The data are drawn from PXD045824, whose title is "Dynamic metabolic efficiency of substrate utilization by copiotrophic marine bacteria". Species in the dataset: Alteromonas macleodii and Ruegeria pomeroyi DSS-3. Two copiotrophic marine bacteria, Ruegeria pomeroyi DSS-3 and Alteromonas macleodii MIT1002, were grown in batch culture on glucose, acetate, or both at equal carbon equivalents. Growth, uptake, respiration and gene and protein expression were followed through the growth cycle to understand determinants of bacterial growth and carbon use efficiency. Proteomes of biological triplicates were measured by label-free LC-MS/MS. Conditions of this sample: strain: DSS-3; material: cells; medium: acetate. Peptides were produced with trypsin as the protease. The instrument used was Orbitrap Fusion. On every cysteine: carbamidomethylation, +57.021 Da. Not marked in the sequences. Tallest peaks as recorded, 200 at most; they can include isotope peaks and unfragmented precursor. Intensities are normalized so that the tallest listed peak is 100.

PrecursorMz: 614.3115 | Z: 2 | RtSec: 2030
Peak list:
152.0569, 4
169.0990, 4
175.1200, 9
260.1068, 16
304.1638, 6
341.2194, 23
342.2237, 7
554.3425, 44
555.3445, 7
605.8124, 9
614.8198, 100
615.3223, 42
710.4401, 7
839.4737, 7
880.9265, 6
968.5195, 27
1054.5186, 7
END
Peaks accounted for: 175.1200 = y1, 554.3425 = y5, 710.4401 = y7, 839.4737 = y8, 968.5195 = y9, 260.1068 = b2, 342.2237 = y3-H2O, 555.3445 = y5 13C
Sequence: MQEEGVPPGKR [firm]
Mods: none; Molecular formula: C51H86N16O17S; Calculated mass: 1226.6078 Da; Precursor error: +0.6 ppm; Cleavages seen: 5 of 10; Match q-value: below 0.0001; From protein: Glutamate racemase (murI, Q5LS93); Residues: 81-91; Species: Ruegeria pomeroyi; Residues whose order the peaks leave open: M1-Q2, G5-V6, P7-K10